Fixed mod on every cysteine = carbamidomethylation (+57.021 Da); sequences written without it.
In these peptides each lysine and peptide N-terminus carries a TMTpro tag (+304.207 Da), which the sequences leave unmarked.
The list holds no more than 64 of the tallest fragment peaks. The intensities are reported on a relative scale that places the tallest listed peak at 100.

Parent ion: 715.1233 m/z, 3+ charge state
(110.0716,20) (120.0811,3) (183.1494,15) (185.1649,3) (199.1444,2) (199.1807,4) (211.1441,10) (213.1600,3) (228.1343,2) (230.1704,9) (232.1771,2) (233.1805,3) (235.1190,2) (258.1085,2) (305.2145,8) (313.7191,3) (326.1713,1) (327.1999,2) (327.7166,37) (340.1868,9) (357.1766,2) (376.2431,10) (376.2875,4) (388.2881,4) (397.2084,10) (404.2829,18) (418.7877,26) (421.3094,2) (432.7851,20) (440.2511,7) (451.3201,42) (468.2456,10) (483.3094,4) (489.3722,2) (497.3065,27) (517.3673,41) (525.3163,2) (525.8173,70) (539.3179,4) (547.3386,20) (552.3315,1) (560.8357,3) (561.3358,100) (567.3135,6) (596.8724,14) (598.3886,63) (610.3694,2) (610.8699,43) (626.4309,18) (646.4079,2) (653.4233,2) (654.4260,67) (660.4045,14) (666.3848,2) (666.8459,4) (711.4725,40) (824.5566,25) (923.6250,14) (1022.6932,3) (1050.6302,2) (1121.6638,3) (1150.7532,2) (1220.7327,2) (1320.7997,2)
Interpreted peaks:
451.3201 → y1
598.3886 → y2
711.4725 → y3
824.5566 → y4
923.6250 → y5
1022.6932 → y6
1150.7532 → y8
404.2829 → b1
517.3673 → b2
654.4260 → b3
327.7166 → b3^2
376.2431 → b4^2
432.7851 → b5^2
497.3065 → b6^2
1050.6302 → b7
525.8173 → b7^2
1121.6638 → b8
561.3358 → b8^2
1220.7327 → b9
610.8699 → b9^2
660.4045 → b10^2
552.3315 → b8-H2O^2
376.2875 → a1
489.3722 → a2
626.4309 → a3
183.1494 → PL-CO internal
185.1649 → VI-CO internal
199.1444 → VV internal
211.1441 → PL internal
213.1600 → VI internal
228.1343 → GAV internal
235.1190 → HP internal
258.1085 → EGA internal
327.1999 → GAVV internal
340.1868 → PLE internal
357.1766 → EGAV internal
397.2084 → PLEG internal
468.2456 → PLEGA internal
567.3135 → PLEGAV internal
110.0716 → immonium H
120.0811 → immonium F
305.2145 → tag ion
Assignment: VLHPLEGAVVIIFK
Estimated probability: 0.99
Other possibilities: none in contention
Molecular formula: C91[13C]14H173N19[15N]4O23
Theoretical neutral mass: 2142.3426 Da
Precursor error: +2.6 ppm
Share of listed intensity explained: 86%
Bond coverage: 13 of 13
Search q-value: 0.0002
Source protein: CD166 antigen (ALCAM, Q13740)
Protein's organism: Homo sapiens
Neutral mass: 2142.348 Da
Residues the ladder does not order: none

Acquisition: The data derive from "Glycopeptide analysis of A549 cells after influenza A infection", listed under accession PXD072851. Sample conditions: organism: Homo sapiens; influenza A virus; strain: A549; material: cells; fraction: F13. Proteolysis: trypsin. Fragmentation was done with HCD.